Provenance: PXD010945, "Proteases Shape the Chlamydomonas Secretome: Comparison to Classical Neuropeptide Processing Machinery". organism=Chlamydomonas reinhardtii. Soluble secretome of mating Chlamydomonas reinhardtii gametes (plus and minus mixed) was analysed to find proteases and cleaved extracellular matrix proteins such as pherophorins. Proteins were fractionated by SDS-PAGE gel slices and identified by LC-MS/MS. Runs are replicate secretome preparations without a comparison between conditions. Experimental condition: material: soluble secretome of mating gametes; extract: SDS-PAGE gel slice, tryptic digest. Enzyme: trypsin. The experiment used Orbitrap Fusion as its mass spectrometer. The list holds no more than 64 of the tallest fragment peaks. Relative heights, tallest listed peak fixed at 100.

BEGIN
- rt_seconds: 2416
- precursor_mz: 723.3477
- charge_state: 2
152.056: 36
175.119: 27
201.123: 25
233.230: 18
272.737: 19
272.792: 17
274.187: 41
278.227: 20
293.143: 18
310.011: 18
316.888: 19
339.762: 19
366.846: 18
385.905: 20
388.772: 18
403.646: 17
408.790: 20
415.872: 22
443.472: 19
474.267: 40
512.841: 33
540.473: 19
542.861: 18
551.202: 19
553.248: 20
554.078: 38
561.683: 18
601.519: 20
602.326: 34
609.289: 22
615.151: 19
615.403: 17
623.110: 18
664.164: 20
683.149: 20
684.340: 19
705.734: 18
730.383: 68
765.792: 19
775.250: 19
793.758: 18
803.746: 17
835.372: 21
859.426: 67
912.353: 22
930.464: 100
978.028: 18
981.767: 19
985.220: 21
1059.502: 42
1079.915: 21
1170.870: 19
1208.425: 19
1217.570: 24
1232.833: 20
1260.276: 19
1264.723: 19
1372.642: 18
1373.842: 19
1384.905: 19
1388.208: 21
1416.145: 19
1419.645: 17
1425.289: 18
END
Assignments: 175.119 (y1) | 274.187 (y2) | 474.267 (y4) | 602.326 (y5) | 730.383 (y6) | 859.426 (y7) | 930.464 (y8) | 1059.502 (y9) | 1217.570 (y11) | 609.289 (y11++) | 201.123 (a2)
Best match: LDGTEAEQQAEVR [0.99]
Modified residues: none
Molecular formula: C58H96N18O25
Error: +1.0 ppm
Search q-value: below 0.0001